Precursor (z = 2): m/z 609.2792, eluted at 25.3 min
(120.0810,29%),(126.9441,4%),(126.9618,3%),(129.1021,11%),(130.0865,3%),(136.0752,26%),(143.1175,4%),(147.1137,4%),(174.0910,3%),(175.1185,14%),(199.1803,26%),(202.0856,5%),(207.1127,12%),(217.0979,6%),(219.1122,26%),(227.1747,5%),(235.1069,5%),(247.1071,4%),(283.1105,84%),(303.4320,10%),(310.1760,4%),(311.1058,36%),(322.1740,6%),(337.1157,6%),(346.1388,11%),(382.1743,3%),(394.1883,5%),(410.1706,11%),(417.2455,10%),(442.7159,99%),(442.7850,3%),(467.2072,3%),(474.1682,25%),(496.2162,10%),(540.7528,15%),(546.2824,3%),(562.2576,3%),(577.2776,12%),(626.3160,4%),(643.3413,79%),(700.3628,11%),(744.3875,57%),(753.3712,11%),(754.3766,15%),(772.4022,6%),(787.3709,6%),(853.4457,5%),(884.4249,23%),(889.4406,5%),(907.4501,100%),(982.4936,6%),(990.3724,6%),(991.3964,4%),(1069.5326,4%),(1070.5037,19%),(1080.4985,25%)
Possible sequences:
* M[+15.9949]YYTPEIER 0.99
Modifications: oxidation on M1 | Formula: C54H80N12O18S | Calculated mass: 1216.5434 Da | Mass error: +0.3 ppm | Bond coverage: 7 of 8 | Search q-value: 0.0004 | Protein: Alpha-adducin (Add1, A0A2B4SGI5) | Taxon: Stylophora pistillata | Observed mass: 1216.544 Da
Matched peaks:
(120.0810,29%) [?],(126.9441,4%) [?],(126.9618,3%) [?],(129.1021,11%) [?],(130.0865,3%) [?],(136.0752,26%) [immonium Y],(143.1175,4%) [?],(147.1137,4%) [?],(174.0910,3%) [?],(175.1185,14%) [y1],(199.1803,26%) [?],(202.0856,5%) [?],(207.1127,12%) [?],(217.0979,6%) [?],(219.1122,26%) [?],(227.1747,5%) [?],(235.1069,5%) [?],(247.1071,4%) [b2-CH4SO],(283.1105,84%) [a2],(303.4320,10%) [?],(310.1760,4%) [?],(311.1058,36%) [b2],(322.1740,6%) [y5++],(337.1157,6%) [?],(346.1388,11%) [?],(382.1743,3%) [?],(394.1883,5%) [?],(410.1706,11%) [b3-CH4SO],(417.2455,10%) [y3],(442.7159,99%) [?],(442.7850,3%) [?],(467.2072,3%) [?],(474.1682,25%) [b3],(496.2162,10%) [?],(540.7528,15%) [?],(546.2824,3%) [y4],(562.2576,3%) [?],(577.2776,12%) [precursor-CH4SO++],(626.3160,4%) [y5-NH3],(643.3413,79%) [y5],(700.3628,11%) [?],(744.3875,57%) [y6],(753.3712,11%) [?],(754.3766,15%) [?],(772.4022,6%) [?],(787.3709,6%) [?],(853.4457,5%) [?],(884.4249,23%) [?],(889.4406,5%) [y7-H2O],(907.4501,100%) [y7],(982.4936,6%) [?],(990.3724,6%) [?],(991.3964,4%) [?],(1069.5326,4%) [?],(1070.5037,19%) [y8],(1080.4985,25%) [?]

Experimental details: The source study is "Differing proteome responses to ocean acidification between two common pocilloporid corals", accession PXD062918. Sampled organism(s): Stylophora pistillata. Conditions of this sample: material: whole body tissue; treatment: seawater pCO2 ~940 ppm; time: 62 days; medium: seawater at 28 C; method: Q Exactive HF, label-free. Protein cleavage by trypsin. Peptide fragmentation: HCD.